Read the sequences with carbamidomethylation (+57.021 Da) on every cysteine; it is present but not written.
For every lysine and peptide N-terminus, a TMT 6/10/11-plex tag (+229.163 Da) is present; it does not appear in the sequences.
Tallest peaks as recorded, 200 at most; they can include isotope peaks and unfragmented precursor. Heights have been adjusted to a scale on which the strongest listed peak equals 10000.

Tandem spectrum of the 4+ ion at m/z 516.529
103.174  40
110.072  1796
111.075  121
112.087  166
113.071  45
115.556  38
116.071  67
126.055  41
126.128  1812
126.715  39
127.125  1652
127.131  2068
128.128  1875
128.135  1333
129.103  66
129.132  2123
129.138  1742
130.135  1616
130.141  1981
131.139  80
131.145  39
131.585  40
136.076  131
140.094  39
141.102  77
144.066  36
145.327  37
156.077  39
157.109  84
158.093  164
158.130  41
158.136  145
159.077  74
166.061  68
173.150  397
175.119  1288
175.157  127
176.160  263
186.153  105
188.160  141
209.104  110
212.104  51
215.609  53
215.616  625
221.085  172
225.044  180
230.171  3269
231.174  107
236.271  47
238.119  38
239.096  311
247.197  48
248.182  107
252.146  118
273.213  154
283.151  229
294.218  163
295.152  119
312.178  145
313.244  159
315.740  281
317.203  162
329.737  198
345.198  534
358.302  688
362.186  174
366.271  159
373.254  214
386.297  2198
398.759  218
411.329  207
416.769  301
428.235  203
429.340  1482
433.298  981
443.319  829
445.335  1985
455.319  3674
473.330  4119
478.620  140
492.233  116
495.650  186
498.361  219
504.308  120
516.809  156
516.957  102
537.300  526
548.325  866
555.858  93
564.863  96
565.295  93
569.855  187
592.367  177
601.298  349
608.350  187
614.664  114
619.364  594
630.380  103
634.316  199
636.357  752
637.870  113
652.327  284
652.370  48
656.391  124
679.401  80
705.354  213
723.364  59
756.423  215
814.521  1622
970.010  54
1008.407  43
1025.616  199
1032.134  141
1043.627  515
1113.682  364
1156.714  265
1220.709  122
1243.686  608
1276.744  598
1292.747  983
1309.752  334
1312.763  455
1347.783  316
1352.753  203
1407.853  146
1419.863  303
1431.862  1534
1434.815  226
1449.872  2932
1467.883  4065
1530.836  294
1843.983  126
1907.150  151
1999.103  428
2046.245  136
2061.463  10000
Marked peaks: Imm-H = 110.072, Imm-H+i = 111.075, reporter ion = 126.128, reporter ion = 127.125, reporter ion = 127.131, reporter ion = 128.128, reporter ion = 128.135, reporter ion = 129.132, reporter ion = 129.138, reporter ion = 130.135, reporter ion = 130.141, reporter ion = 131.139, reporter ion = 131.145, Imm-Y = 136.076, cleaved tag = 230.171, cleaved tag+i = 231.174, a1 = 317.203, b1 = 345.198, b2-CH4SO = 428.235, y2 = 433.298, b2 = 492.233, y3 = 548.325, b3-CH4SO = 565.295, a3 = 601.298, y4 = 619.364, b4-CH4SO = 652.327, b5-CH4SO = 723.364, y5 = 756.423, y6 = 1113.682, b7-CH4SO = 1243.686, y7 = 1276.744, y8 = 1347.783, y9 = 1434.815
Possible sequences:
1) DM[+15.9949]HSAYKHADGK (confidence 0.90)
Formula: C81[13C]12H146N21[15N]3O26S; Monoisotopic mass: 2062.0874 Da; Protein: U1 small nuclear ribonucleoprotein 70 kDa (SNRNP70, P08621); Observed mass: 2062.087 Da

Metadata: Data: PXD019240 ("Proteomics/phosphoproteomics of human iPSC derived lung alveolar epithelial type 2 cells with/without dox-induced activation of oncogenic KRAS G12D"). The sample was sourced from Homo sapiens. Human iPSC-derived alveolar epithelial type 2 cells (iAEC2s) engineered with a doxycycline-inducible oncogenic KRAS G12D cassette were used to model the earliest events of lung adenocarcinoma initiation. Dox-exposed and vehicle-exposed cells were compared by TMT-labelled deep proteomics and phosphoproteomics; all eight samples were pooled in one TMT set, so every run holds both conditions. Sample conditions: strain: iPSC line with NKX2-1 GFP and SFTPC tdTomato reporters; material: iPSC-derived alveolar epithelial type 2 cells; genotype: doxycycline-inducible KRAS G12D in AAVS1; extract: whole proteome; tmt mix: doxycycline vs vehicle. The protease used was trypsin. Acquisition instrument: Q Exactive HF-X. Fragment peaks have been charge-reduced to 1+ wherever their charge could be determined.